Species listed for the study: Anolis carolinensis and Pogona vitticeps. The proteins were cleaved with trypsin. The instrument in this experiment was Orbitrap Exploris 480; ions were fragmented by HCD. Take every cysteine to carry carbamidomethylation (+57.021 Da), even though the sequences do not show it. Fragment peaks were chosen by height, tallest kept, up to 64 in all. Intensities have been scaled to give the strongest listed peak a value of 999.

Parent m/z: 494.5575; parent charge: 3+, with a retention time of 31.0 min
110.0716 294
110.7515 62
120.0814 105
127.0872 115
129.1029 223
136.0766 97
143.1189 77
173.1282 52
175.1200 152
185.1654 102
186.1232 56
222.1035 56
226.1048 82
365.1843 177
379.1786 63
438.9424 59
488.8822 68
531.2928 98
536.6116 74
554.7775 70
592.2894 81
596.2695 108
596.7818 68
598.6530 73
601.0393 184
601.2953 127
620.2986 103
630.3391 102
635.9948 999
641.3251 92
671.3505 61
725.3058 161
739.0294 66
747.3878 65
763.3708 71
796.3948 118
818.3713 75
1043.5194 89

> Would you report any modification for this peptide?
No modifications to list.

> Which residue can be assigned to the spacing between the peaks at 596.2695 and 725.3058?
The residue mass of glutamate (E) is 129.0426, which matches the gap of 129.0363.

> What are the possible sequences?
1) NRYWHENCFR (98%)

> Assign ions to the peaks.
m/z 110.0716: Imm-H
m/z 120.0814: Imm-F
m/z 136.0766: b(2)^2
m/z 175.1200: y(1)
m/z 379.1786: b(5)^2
m/z 488.8822: precursor-NH3^3
m/z 596.2695: y(4)
m/z 620.2986: b(4)
m/z 725.3058: y(5)

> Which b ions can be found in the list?
b2, b4 and b5.

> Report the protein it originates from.
Four and a half LIM domains protein 1 (FHL1, H9GEW6, Anolis carolinensis), residues 74 to 83 (shared; other genes: 1).